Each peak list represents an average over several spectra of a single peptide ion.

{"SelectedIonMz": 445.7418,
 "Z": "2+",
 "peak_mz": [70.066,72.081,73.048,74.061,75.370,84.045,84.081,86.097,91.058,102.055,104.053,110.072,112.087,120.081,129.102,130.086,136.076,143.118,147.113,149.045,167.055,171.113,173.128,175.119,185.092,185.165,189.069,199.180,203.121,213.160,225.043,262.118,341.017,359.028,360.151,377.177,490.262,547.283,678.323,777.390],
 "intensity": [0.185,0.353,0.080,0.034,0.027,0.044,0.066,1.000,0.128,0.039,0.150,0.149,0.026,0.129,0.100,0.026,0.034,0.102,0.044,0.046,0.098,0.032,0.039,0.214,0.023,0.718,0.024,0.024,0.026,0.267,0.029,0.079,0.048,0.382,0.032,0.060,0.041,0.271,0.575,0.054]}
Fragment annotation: 175.119 (y1 +R), 377.177 (y3 +SD), 490.262 (y4 +I), 547.283 (y5 +G), 678.323 (y6 +M), 777.390 (y7 +V), 213.160 (b2 +LV), 360.151 (y3-NH3), 185.165 (a2), 143.118 (int(GI-CO)), 171.113 (int(GI)), 189.069 (int(MG)), 72.081 (immonium V), 86.097 (immonium L/I), 104.053 (immonium M), 112.087 (immonium R-NH3)
Best match: LVMGISDR
Confidence: secure
PTMs: none; Formula: C37H67N11O12S; Matched intensity: 68%; Bond coverage: 6 of 7; Protein: High-affinity branched-chain amino acid transport ATP-binding protein LivG (livG, P0A9S7); Residues: 216-223; Protein's organism: Escherichia coli; Residues the ladder does not order: S6-D7

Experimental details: Sample from Escherichia coli. MS2 fragmentation method: HCD.